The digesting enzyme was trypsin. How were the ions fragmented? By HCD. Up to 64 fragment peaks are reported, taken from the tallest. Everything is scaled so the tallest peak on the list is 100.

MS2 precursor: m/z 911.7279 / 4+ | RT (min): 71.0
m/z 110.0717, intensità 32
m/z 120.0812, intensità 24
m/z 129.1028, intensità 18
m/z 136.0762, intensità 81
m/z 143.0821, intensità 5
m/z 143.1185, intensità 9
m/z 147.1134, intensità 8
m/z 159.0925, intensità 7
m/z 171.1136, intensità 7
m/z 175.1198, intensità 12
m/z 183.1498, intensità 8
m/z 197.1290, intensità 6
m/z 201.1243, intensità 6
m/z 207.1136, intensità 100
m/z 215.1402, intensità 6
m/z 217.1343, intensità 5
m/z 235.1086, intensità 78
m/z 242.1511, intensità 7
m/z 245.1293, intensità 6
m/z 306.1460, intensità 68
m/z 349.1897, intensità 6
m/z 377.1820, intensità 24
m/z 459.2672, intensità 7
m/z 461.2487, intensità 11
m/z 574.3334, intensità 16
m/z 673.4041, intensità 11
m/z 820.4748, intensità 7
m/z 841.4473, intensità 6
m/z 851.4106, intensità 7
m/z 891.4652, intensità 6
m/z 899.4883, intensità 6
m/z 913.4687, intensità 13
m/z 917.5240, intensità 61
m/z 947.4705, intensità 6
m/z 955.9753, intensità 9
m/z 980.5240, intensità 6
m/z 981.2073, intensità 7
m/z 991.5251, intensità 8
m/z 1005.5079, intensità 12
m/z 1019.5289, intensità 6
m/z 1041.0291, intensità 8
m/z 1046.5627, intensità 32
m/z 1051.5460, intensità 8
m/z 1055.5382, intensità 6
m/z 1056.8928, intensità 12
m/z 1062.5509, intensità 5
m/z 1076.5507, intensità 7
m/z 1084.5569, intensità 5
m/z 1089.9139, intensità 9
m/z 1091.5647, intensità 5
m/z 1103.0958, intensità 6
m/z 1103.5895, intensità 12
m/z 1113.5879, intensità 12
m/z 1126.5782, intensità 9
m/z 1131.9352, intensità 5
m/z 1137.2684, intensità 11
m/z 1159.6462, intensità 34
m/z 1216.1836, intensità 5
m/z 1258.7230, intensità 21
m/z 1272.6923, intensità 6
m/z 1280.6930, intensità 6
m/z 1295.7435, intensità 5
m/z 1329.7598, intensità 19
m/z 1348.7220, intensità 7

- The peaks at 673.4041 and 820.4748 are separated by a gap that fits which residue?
  The observed gap, 147.0707, agrees with the residue mass of phenylalanine (F), 147.0684.

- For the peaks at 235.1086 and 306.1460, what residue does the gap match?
  The gap amounts to 71.0374; the matching residue is alanine (A) at residue mass 71.0371.

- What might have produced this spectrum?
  {"AYAAVNDSGVHQLISHWLNTHAVIEPFVIATNR": "near certain"}

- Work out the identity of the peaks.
  110.0717 immonium H | 120.0812 immonium F | 136.0762 immonium Y | 143.0821 AA internal | 143.1185 AV-CO internal | 159.0925 immonium W | 171.1136 AV internal | 175.1198 y_1 | 201.1243 IS internal | 207.1136 a_2 | 217.1343 PF-CO internal | 235.1086 b_2 | 242.1511 QL internal | 245.1293 PF internal | 306.1460 b_3 | 349.1897 a_4 | 377.1820 b_4 | 459.2672 y_8^2+ | 461.2487 y_4 | 574.3334 y_5 | 673.4041 y_6 | 820.4748 y_7 | 841.4473 y_15^2+ | 899.4883 y_23^3+ | 917.5240 y_8 | 980.5240 y_26^3+ | 1046.5627 y_9 | 1056.8928 y_28^3+ | 1089.9139 y_29^3+ | 1103.0958 y_19^2+ | 1103.5895 y_19^2+ isotope | 1113.5879 y_30^3+ | 1137.2684 y_31^3+ | 1159.6462 y_10 | 1216.1836 y_21^2+ | 1258.7230 y_11 | 1329.7598 y_12 | 1348.7220 y_23^2+

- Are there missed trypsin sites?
  There are none.